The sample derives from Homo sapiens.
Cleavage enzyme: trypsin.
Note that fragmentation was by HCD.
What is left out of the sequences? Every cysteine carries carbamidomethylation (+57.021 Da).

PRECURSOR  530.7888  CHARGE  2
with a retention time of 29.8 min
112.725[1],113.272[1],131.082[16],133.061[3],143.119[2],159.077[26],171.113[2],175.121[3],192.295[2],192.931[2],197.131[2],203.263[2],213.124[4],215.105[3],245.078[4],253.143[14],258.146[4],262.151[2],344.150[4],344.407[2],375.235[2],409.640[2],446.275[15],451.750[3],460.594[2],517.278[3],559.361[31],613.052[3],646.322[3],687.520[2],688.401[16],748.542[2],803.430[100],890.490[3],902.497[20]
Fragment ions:
175.121 → y(1)
262.151 → y(2)
375.235 → y(3)
446.275 → y(4)
559.361 → y(5)
688.401 → y(6)
803.430 → y(7)
902.497 → y(8)
451.750 → y(8)++
159.077 → b(2)
258.146 → b(3)
131.082 → a(2)
143.119 → int. AV-CO
171.113 → int. AV
215.105 → int. VN[+0.9840]
245.078 → int. N[+0.9840]E
Peptide call: SAVN[+0.9840]EIALSR
Assignment confidence: 0.99
Lower-ranked matches: nothing close
Mods: deamidation on N4 | Matched intensity: 82% | Bonds covered: 8 of 9 | Taxon: Homo sapiens | Precursor neutral mass: 1059.563 Da | Order not shown by the fragments: S1-A2